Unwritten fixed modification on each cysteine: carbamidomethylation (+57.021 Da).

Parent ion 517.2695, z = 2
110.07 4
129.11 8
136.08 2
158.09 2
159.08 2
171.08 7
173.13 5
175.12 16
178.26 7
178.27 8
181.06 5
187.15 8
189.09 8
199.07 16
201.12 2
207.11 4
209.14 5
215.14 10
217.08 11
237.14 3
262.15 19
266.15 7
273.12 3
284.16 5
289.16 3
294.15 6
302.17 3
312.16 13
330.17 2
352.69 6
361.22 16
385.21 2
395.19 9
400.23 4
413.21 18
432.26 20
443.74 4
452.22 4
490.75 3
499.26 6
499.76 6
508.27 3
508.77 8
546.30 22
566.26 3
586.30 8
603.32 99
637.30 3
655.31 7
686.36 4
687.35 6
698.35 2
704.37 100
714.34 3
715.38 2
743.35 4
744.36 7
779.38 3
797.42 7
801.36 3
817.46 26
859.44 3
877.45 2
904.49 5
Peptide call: ESLTGNAVSR - near certain, 99%
Precursor mass error: +4.3 ppm | Bond coverage: 9 of 9 | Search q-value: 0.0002 | From protein: Homoserine dehydrogenase (thrA, Q2K917) | Residues: 146-155
Fragment ions: y1-NH3 at 158.09; internal TG at 159.08; internal SL-CO at 173.13; y1 at 175.12; internal LT-CO at 187.15; a2 at 189.09; b2-H2O at 199.07; internal SL at 201.12; internal LT at 215.14; b2 at 217.08; y2 at 262.15; internal TGN at 273.12; a3 at 302.17; b3-H2O at 312.16; b3 at 330.17; y7 2+ at 352.69; y3 at 361.22; y8-H2O 2+ at 400.23; b4-H2O at 413.21; y4 at 432.26; y9-H2O 2+ at 443.74; y5 at 546.30; y6-NH3 at 586.30; y6 at 603.32; b7-H2O at 655.31; y7-H2O at 686.36; y7-NH3 at 687.35; y7 at 704.37; y8 at 817.46; y9 at 904.49

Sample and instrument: The biological source of the sample is Rhizobium etli CFN 42. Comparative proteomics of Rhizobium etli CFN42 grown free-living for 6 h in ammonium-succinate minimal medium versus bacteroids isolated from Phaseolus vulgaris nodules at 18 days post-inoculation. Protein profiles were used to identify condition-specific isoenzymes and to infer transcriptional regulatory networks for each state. Sample conditions: strain: CFN42; material: bacteroids from root nodules; setting: symbiosis with Phaseolus vulgaris; time: 18 days post-inoculation. The digestion used trypsin. Fragmentation was carried out by HCD, with LTQ as the instrument.